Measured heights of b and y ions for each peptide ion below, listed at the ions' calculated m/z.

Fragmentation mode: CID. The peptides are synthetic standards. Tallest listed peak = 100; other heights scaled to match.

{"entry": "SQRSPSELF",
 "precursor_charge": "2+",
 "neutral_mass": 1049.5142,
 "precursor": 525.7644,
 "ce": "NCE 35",
 "mzs": [166.086,216.098,279.170,372.199,386.683,408.213,443.225,459.231,495.245,592.298,643.316,679.330,772.358,835.431,885.442],
 "intensities": [5,2,10,4,6,1,100,4,1,3,3,2,20,3,14],
 "assignment": ["y1","b2","y2","b3","b7^2","y3","b8^2","b4","y4","y5","b6","y6","b7","y7","b8"]}

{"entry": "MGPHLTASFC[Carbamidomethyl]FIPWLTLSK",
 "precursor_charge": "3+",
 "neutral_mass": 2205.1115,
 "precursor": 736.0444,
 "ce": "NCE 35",
 "mzs": [234.145,347.229,423.181,448.277,471.729,479.292,551.744,552.826,561.361,625.278,632.842,637.313,681.820,706.376,708.350,747.440,795.382,823.386,844.493,879.928,930.452,942.450,957.577,986.994,1030.510,1102.481,1104.645,1249.549,1264.676,1362.633],
 "intensities": [1,1,19,5,1,6,13,3,4,24,4,2,80,3,4,3,3,4,100,9,4,5,11,2,3,3,11,5,1,7],
 "assignment": ["y2","y3","b4","y4","b9^2","y8^2","b10^2","y9^2","y5","b11^2","y10^2","b6","b12^2","y11^2","b7","y6","b8","b14^2","y7","b15^2","b16^2","b9","y8","b17^2","b18^2","b10","y9","b11","y10","b12"]}

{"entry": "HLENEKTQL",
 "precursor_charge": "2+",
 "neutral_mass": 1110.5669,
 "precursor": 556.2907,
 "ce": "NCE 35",
 "mzs": [251.150,260.160,309.676,361.208,380.193,426.714,431.219,487.761,489.303,490.743,494.236,618.346,623.278,732.389,751.373,852.421,861.431,974.515],
 "intensities": [95,11,3,8,11,24,11,24,18,63,29,5,42,32,74,18,100,29],
 "assignment": ["b2","y2","y5^2","y3","b3","b7^2","y7^2","y8^2","y4","b8^2","b4","y5","b5","y6","b6","b7","y7","y8"]}

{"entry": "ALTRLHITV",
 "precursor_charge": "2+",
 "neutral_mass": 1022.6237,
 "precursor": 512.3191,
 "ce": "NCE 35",
 "mzs": [219.134,332.218,346.714,403.256,420.259,442.277,453.780,469.277,476.801,555.361,582.361,692.420,738.462,805.504,839.510],
 "intensities": [26,12,24,71,6,3,100,7,2,9,1,43,1,62,8],
 "assignment": ["y2","y3","b6^2","b7^2","y7^2","b4","b8^2","y4","y8^2","b5","y5","b6","y6","b7","y7"]}

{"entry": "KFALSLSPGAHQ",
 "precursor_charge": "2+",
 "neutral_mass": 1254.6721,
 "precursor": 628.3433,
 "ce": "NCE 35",
 "mzs": [276.171,284.135,347.208,355.172,374.224,398.701,412.194,422.750,455.243,460.292,486.779,490.762,509.247,547.324,555.309,564.296,596.279,660.408,709.363,747.440,796.395,844.493,901.514,909.479,972.551,980.516,1109.610,1127.584],
 "intensities": [11,11,4,8,3,4,4,1,4,21,3,21,51,8,100,38,68,19,12,28,51,1,8,15,19,38,38,33],
 "assignment": ["b2","y2","b3","y3","b7^2","y8^2","y4","b8^2","y9^2","b4","b10^2","y10^2","y5","b5","b11^2","y11^2","y6","b6","y7","b7","y8","b8","b9","y9","b10","y10","b11","y11"]}

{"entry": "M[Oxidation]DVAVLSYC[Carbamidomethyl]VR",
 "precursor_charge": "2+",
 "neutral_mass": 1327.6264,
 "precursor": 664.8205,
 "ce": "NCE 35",
 "mzs": [263.070,274.187,362.138,433.175,434.218,532.244,533.789,591.303,597.281,645.328,684.313,732.360,797.397,895.423,896.466,967.503,1055.454,1066.571,1154.522,1181.598],
 "intensities": [11,3,39,26,21,41,4,2,28,34,61,15,100,6,42,64,3,9,8,2],
 "assignment": ["b2","y2","b3","b4","y3","b5","y9^2","y10^2","y4","b6","y5","b7","y6","b8","y7","y8","b9","y9","b10","y10"]}

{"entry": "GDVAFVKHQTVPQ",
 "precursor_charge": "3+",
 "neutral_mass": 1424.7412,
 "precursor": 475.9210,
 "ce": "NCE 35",
 "mzs": [147.076,173.056,244.129,272.124,343.198,419.233,427.730,444.245,468.767,490.230,491.759,542.301,572.304,577.819,589.298,591.817,627.354,640.343,684.867,709.363,837.458],
 "intensities": [5,5,43,9,7,31,10,3,4,2,2,36,1,100,3,99,70,37,2,2,4],
 "assignment": ["y1","b2","y2","b3","y3","y7^2","b8^2","y4","y8^2","b5","b9^2","y9^2","y5","y10^2","b6","b11^2","y11^2","b12^2","y12^2","y6","y7"]}

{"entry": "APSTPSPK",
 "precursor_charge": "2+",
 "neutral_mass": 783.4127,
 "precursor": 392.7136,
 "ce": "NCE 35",
 "mzs": [147.113,169.097,214.629,244.166,256.129,308.669,357.177,428.250,529.298,541.262,616.330,713.383],
 "intensities": [2,20,1,1,2,1,100,14,5,1,49,3],
 "assignment": ["y1","b2","y4^2","y2","b3","y6^2","b4","y4","y5","b6","y6","y7"]}

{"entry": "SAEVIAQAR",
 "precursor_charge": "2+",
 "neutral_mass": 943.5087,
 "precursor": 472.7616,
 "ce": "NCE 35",
 "mzs": [159.076,175.119,246.156,279.672,288.119,329.206,374.215,387.187,393.727,429.246,445.252,500.271,558.336,571.309,657.404,699.367,770.404,786.447],
 "intensities": [12,19,23,6,29,3,34,62,21,9,100,45,98,23,41,12,11,13],
 "assignment": ["b2","y1","y2","y5^2","b3","y6^2","y3","b4","y7^2","y8^2","y4","b5","y5","b6","y6","b7","b8","y7"]}